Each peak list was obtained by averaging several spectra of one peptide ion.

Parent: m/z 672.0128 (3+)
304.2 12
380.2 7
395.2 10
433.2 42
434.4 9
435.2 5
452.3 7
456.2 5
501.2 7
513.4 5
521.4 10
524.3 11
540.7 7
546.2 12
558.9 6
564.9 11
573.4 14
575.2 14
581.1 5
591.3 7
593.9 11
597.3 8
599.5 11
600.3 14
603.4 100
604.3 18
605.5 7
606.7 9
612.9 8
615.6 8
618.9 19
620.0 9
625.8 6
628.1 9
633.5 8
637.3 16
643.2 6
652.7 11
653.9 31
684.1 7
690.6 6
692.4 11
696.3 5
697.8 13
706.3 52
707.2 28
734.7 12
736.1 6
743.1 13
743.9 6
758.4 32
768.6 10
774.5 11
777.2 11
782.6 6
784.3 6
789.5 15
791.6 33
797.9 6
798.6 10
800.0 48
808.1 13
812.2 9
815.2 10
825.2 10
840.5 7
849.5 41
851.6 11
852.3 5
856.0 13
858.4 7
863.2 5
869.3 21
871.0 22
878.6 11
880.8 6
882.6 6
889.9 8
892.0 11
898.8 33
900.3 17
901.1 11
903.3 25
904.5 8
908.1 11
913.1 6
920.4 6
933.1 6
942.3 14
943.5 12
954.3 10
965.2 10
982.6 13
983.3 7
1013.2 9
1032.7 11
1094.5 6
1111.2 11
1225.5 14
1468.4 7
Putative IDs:
1. ISVVNGDLALENWGIEER [very high, 99%]
Elemental formula: C88H140N24O30
Share of listed intensity explained: 33%
Cleavages seen: 10 of 17
Protein match: L-2-aminoadipate reductase (lys1, P40976)
Taxon: Schizosaccharomyces pombe
Order not shown by the fragments: I1-N5, G6-A9
Annotated peaks: y(2) (304.2) | y(6)++ (395.2) | y(3) (433.2) | y(3) iso1 (434.4) | y(7)++ (452.3) | b(5) (513.4) | y(4) (546.2) | y(9)++ (573.4) | y(5) (603.4) | y(5) iso1 (604.3) | b(13)++ (706.3) | b(14)++ (734.7) | y(6) (789.5) | b(15)++ (791.6) | b(16)++ (856.0) | b(9) (869.3) | y(7) (903.3) | b(17)++ (920.4) | b(10) (982.6) | b(11)-NH3 (1094.5) | b(12) (1225.5)

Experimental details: The sample under study is from Schizosaccharomyces pombe. MS2 fragmentation method: CID. Fragment tolerance: 0.5 m/z.